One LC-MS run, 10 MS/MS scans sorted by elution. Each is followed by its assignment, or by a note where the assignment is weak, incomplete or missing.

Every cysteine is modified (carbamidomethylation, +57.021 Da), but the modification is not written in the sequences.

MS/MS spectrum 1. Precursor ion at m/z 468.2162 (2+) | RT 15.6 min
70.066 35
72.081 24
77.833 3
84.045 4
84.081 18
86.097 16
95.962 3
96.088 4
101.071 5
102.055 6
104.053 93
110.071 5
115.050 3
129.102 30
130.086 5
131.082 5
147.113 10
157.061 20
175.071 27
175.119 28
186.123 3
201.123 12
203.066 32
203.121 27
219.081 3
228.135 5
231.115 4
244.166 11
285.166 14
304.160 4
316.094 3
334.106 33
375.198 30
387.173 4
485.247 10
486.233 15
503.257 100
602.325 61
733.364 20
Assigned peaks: y(1)+ +R = 175.119, y(2)+ +E = 304.160, y(3)+ +A = 375.198, y(4)+ +Q = 503.257, y(5)+ +V = 602.325, y(6)+ +M = 733.364, b(2)+ +SD = 203.066, b(3)+ +M = 334.106, y(4)-H2O+ = 485.247, y(4)-NH3+ = 486.233, b(3)-H2O+ = 316.094, a(2)+ = 175.071, MV-CO internal = 203.121, VQ internal = 228.135, MV internal = 231.115, imm V = 72.081, imm E-H2O = 84.045, imm Q = 101.071, imm E = 102.055, imm M = 104.053
Rank 1: SDMVQAER
Probability correct: 99%
Theoretical neutral mass: 934.4178 Da

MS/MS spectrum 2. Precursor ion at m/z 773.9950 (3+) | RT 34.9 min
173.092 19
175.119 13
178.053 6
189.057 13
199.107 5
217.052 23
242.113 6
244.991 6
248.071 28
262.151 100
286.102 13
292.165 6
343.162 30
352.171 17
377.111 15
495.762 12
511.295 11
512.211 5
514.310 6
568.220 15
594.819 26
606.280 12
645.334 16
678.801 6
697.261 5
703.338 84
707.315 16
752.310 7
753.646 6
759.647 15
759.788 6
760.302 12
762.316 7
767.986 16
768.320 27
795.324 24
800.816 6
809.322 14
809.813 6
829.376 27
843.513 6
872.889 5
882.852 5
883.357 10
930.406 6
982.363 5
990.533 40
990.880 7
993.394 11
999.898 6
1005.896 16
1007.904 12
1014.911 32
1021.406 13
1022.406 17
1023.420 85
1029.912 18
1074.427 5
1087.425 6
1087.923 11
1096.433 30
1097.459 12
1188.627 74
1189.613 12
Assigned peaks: y(1)+ +R = 175.119, y(2)+ +S = 262.151, y(6)+ = 606.280, y(7)+ +P = 703.338, y(7)++ = 352.171, y(17)++ = 882.852, y(19)++ +TY = 1014.911, y(20)++ +Y = 1096.433, b(2)+ +KY = 292.165, b(13)++ = 759.788, b(14)++ +V = 809.322, b(19)++ = 1029.912, y(7)-H2O++ = 343.162, y(19)-H2O++ = 1005.896, y(20)-H2O++ = 1087.425, y(20)-NH3++ = 1087.923, b(7)-H2O+ = 982.363, b(14)-NH3++ = 800.816, b(19)-NH3++ = 1021.406, precursor-H2O+++ = 767.986, precursor-NH3+++ = 768.320, TA internal = 173.092, y(17)++ isotope = 883.357
Rank 1: KYTYNYEAESSSGVPGTADSR plus a calcium ion in place of two protons (+37.947 Da), site not determined
Probability correct: 40%

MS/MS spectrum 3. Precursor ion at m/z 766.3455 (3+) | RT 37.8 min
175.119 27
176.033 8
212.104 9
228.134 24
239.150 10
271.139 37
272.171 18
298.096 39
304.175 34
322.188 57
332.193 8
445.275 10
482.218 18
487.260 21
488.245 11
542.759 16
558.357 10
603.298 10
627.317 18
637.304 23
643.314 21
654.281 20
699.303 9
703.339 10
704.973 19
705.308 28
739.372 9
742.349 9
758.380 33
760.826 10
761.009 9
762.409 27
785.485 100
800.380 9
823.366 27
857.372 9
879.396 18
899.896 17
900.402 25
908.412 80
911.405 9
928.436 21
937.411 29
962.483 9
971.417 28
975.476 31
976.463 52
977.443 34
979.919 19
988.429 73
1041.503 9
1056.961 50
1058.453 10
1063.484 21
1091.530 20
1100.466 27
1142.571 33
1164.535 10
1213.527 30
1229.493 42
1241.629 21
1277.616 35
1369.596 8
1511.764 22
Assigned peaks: y(1)+ +R = 175.119, y(2)+ +P = 272.171, y(4)+ +YW[+15.9949] = 637.304, y(6)+ +GE = 823.366, y(7)+ +N = 937.411, y(9)+ +FE = 1213.527, y(14)++ = 908.412, y(15)++ +C = 988.429, y(16)++ +H = 1056.961, y(16)+++ = 704.973, b(3)+ +AIH = 322.188, b(4)+ +C = 482.218, b(9)++ = 542.759, y(14)-NH3++ = 899.896, y(15)-NH3++ = 979.919, b(3)-H2O+ = 304.175, PRPHD internal = 603.298, y(16)+++ isotope = 705.308, y(14)-NH3++ isotope = 900.402
Rank 1: AIHCPRPHDFENGEYW[+15.9949]PR
Probability correct: 70%

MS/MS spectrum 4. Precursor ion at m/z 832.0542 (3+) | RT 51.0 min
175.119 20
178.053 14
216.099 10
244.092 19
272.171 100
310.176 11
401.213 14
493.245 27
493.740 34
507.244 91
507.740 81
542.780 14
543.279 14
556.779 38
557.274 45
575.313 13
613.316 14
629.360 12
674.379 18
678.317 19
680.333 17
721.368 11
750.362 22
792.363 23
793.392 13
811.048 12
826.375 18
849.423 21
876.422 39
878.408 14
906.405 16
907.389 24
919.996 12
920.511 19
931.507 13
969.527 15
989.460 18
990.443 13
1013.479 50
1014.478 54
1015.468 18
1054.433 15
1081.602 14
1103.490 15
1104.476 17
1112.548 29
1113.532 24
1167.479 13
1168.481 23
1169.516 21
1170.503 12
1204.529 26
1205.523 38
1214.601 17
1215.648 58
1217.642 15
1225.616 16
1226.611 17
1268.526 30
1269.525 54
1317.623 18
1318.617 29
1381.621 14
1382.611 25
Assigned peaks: y(1)+ +R = 175.119, y(2)+ +P = 272.171, y(3)+ +E = 401.213, y(5)+ +NY = 678.317, y(6)+ +N = 792.363, y(7)+ +N = 906.405, y(9)+ +N[+0.9840]M[+15.9949] = 1168.481, y(10)+ +T = 1269.525, y(11)+ +I = 1382.611, b(2)+ +DQ = 244.092, b(7)+ = 876.422, b(8)+ +H = 1013.479, b(8)++ = 507.244, b(9)+ +V = 1112.548, b(9)++ = 556.779, b(10)+ +I = 1225.616, b(10)++ = 613.316, b(12)++ +TN[+0.9840] = 721.368, y(9)-CH4SO+ = 1104.476, y(10)-CH4SO+ = 1205.523, b(18)-NH3++ = 1103.490, a(2)+ = 216.099, precursor-NH3+++ = 826.375, b(8)+ isotope = 1014.478, b(10)+ isotope = 1226.611
Rank 1: DQTIRFDHVITN[+0.9840]M[+15.9949]NNNYEPR
Probability correct: 45%
Other candidates: DQTIRFDHVITNM[+15.9949]N[+0.9840]NNYEPR (35%); DQTIRFDHVITNM[+15.9949]NNNYEPR at M+1 (15%)

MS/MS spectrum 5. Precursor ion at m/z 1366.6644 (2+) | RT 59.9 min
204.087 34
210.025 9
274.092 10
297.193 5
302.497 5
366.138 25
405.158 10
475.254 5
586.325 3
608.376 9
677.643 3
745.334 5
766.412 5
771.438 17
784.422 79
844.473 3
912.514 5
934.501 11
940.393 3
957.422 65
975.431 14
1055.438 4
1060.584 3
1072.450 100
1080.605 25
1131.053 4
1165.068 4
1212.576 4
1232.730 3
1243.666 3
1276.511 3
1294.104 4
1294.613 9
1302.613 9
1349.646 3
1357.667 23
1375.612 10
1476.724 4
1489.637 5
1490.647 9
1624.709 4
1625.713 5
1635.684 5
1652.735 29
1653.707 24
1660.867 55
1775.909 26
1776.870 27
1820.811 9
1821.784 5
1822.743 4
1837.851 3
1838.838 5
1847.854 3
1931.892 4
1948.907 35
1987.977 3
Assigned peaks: y(4)+ = 586.325, y(6)+ +PT = 784.422, y(7)+ +K = 912.514, y(9)+ +PA = 1080.605, y(10)+ +Y = 1243.666, y(14)+ = 1660.867, y(15)+ +N[+0.9840] = 1775.909, y(17)+ +PD = 1987.977, b(3)+ +CPF = 405.158, b(6)+ +PSR = 745.334, b(8)+ +PD = 957.422, b(9)+ +N[+0.9840] = 1072.450, b(12)+ +GFV = 1375.612, b(13)+ +N = 1489.637, b(14)+ +Y = 1652.735, b(16)+ +PA = 1820.811, b(17)+ +K = 1948.907, y(6)-H2O+ = 766.412, b(8)-NH3+ = 940.393, b(9)-NH3+ = 1055.438, b(14)-NH3+ = 1635.684, b(17)-NH3+ = 1931.892, a(14)+ = 1624.709, precursor-H2O++ = 1357.667, PAK internal = 297.193, PTLY internal = 475.254, PAKPTL internal = 608.376, a(14)+ isotope = 1625.713
Rank 1: CPFPSRPDN[+0.9840]GFVNYPAKPTLYYK
Probability correct: 90%
Theoretical neutral mass: 2731.3105 Da

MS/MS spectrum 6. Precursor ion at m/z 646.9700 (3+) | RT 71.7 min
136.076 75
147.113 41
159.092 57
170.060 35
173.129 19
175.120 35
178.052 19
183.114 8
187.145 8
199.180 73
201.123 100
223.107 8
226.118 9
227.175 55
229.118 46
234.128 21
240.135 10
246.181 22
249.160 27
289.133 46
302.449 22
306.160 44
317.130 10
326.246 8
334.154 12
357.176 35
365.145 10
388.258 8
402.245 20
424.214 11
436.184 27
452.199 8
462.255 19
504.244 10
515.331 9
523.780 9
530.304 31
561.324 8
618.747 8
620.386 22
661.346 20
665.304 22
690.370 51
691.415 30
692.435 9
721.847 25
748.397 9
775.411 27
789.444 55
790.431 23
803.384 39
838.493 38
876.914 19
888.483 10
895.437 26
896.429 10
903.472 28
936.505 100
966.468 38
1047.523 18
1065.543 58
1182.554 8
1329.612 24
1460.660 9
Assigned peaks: y(1)+ +K = 147.113, y(3)+ +YN = 424.214, y(11)+ = 1329.612, y(11)++ = 665.304, y(12)++ +I = 721.847, y(13)++ +Y = 803.384, y(14)++ +F = 876.914, b(2)+ +WF = 334.154, a(2)+ = 306.160, imm Y = 136.076, imm W = 159.092
Rank 1: WFYIASAFRN[+0.9840]EEYNK
Probability correct: 40%
Other candidates: WFYIASAFRNEEYN[+0.9840]K (35%)

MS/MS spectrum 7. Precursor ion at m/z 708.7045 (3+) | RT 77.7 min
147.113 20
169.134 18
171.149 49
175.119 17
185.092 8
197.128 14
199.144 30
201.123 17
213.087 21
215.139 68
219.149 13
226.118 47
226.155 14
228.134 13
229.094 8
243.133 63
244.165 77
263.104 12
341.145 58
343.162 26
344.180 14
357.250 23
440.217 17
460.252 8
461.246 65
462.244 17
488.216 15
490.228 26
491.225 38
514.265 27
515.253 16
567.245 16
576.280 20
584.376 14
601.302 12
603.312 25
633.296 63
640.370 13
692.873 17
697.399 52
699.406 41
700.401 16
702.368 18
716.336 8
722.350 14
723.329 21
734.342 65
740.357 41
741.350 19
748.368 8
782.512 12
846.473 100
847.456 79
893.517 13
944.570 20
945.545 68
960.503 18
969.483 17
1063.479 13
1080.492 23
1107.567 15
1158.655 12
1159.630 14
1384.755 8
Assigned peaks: y(1)+ +K = 147.113, y(2)+ +P = 244.165, y(3)+ +I = 357.250, y(5)+ +VQ = 584.376, y(6)+ +D = 699.406, y(7)+ +F = 846.473, y(8)+ +V = 945.545, y(10)+ +NV = 1158.655, y(12)+ +PQ[+0.9840] = 1384.755, y(12)++ = 692.873, b(2)+ +VV = 199.144, b(5)+ +NNS = 514.265, b(7)+ +PQ[+0.9840] = 740.357, b(10)+ +PQ[+0.9840]N = 1080.492, y(2)-H2O+ = 226.155, b(7)-H2O+ = 722.350, b(7)-NH3+ = 723.329, b(10)-NH3+ = 1063.479, a(2)+ = 171.149, PQ[+0.9840]N internal = 341.145, Q[+0.9840]NV internal = 343.162, PQ[+0.9840]NV internal = 440.217, NVVF internal = 460.252, FDVQ internal = 490.228, PQ[+0.9840]PQ[+0.9840]N internal = 567.245
Rank 1: VVNNSPQ[+0.9840]PQ[+0.9840]NVVFDVQIPK
Probability correct: 25%
Other candidates: VVNNSPQ[+0.9840]PQN[+0.9840]VVFDVQIPK (25%); VVNN[+0.9840]SPQPQ[+0.9840]NVVFDVQIPK (10%); VVNN[+0.9840]SPQPQN[+0.9840]VVFDVQIPK (10%)

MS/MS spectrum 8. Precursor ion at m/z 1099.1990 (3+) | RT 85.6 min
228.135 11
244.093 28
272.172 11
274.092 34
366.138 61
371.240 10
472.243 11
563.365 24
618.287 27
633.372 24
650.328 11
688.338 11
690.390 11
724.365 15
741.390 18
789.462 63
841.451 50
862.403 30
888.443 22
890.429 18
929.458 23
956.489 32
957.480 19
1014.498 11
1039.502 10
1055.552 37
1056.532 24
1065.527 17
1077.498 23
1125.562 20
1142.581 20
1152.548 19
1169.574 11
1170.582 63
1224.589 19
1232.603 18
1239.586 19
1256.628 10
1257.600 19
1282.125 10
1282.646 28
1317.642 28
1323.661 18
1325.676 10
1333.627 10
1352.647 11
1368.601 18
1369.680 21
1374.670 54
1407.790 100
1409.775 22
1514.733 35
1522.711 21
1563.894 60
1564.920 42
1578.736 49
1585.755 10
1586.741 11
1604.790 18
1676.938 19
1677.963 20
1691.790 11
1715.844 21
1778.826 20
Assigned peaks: y(4)+ = 563.365, y(6)+ +YD = 841.451, y(7)+ +D = 956.489, y(8)+ +V = 1055.552, y(9)+ +D = 1170.582, y(10)+ +F = 1317.642, y(11)+ +G = 1374.670, y(13)+ +GM[+15.9949] = 1578.736, y(14)+ +L = 1691.790, y(15)+ +S = 1778.826, b(4)+ = 472.243, b(10)+ = 1169.574, b(11)+ +S = 1256.628, b(12)+ +L = 1369.680, y(10)-H2O++ = 650.328, y(13)-CH4SO+ = 1514.733, b(10)-NH3+ = 1152.548, b(11)-NH3+ = 1239.586, b(12)-NH3+ = 1352.647, b(14)-H2O+ = 1585.755, b(14)-NH3+ = 1586.741
Rank 1: N[+0.9840]VKENIQDNISLFSLGM[+15.9949]GFDVDYDFLKR at M+1
Probability correct: 30%
Other candidates: N[+0.9840]VKENIQ[+0.9840]DNISLFSLGM[+15.9949]GFDVDYDFLKR (15%); N[+0.9840]VKENIQDN[+0.9840]ISLFSLGM[+15.9949]GFDVDYDFLKR (15%); N[+0.9840]VKEN[+0.9840]IQDNISLFSLGM[+15.9949]GFDVDYDFLKR (15%)

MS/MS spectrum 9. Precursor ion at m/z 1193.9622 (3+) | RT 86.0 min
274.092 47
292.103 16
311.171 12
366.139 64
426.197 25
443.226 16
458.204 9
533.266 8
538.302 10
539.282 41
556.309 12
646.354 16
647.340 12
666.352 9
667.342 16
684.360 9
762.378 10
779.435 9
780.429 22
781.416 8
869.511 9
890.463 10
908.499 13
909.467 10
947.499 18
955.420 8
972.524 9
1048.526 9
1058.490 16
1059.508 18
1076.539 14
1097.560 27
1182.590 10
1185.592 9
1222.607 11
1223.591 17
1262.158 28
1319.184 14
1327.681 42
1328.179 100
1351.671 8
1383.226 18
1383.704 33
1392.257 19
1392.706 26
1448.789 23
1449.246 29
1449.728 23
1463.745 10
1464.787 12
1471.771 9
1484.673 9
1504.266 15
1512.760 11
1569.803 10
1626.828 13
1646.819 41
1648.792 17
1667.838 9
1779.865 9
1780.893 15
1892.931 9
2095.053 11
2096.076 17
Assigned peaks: y(5)+ = 533.266, y(6)+ +L = 646.354, y(11)+ = 1223.591, y(12)+ +K = 1351.671, y(13)+ +L = 1464.787, y(16)+ +NSD = 1780.893, y(17)++ +L = 947.499, y(19)+ +TT = 2096.076, y(19)++ = 1048.526, y(24)++ = 1328.179, y(27)++ +QLQ = 1512.760, b(4)+ = 443.226, b(5)+ +L = 556.309, b(6)+ +Q = 684.360, y(15)-H2O+ = 1648.792, y(24)-H2O++ = 1319.184, y(25)-H2O++ = 1383.226, y(25)-NH3++ = 1383.704, y(27)-NH3++ = 1504.266, b(3)-H2O+ = 311.171, b(4)-NH3+ = 426.197, b(5)-H2O+ = 538.302, b(5)-NH3+ = 539.282, b(6)-H2O+ = 666.352, b(6)-NH3+ = 667.342, b(7)-H2O+ = 779.435, b(7)-NH3+ = 780.429, b(8)-NH3+ = 908.499
Rank 1: QTVNLQLQPYSLVTTLNSDLKYN[+0.9840]ALDLTNNGK
Probability correct: 55%

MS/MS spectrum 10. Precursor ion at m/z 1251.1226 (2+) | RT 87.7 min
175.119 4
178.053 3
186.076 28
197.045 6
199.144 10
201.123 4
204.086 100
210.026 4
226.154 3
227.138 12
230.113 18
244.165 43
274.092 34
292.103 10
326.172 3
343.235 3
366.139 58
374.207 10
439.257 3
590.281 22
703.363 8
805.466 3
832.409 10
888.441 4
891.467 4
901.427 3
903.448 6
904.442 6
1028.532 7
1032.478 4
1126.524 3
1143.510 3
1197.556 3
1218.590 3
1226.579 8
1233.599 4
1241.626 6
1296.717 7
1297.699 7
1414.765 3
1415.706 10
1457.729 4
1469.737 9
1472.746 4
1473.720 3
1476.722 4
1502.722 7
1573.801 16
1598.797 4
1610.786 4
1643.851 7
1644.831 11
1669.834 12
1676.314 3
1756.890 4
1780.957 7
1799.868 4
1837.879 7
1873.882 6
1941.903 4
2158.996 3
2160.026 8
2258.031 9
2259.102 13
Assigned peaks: y(2)+ +PK = 244.165, y(3)+ +V = 343.235, y(8)+ = 891.467, y(9)+ +H = 1028.532, y(13)+ = 1469.737, y(14)+ +E = 1598.797, y(15)+ +A = 1669.834, b(2)+ +[+26.0157]-SL = 227.138, b(3)+ +F = 374.207, b(5)+ +TD = 590.281, b(6)+ +L = 703.363, b(7)+ +E = 832.409, b(8)+ +A = 903.448, b(9)+ +E = 1032.478, b(13)+ = 1473.720, b(14)+ +H = 1610.786, b(19)+ = 2158.996, y(2)-H2O+ = 226.154, a(2)+ = 199.144
Rank 1: [+26.0157]-SLFTDLEAENDVLHCVAFAVPK
Probability correct: 85%
Theoretical neutral mass: 2500.2308 Da

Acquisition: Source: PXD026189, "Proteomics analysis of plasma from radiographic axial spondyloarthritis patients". Species: Homo sapiens. Conditions of this sample: material: depleted plasma; treatment: adalimumab; clinical group: axial spondyloarthritis, non-responder. Proteins were subjected to digestion with trypsin. Note that the instrument was Q Exactive HF.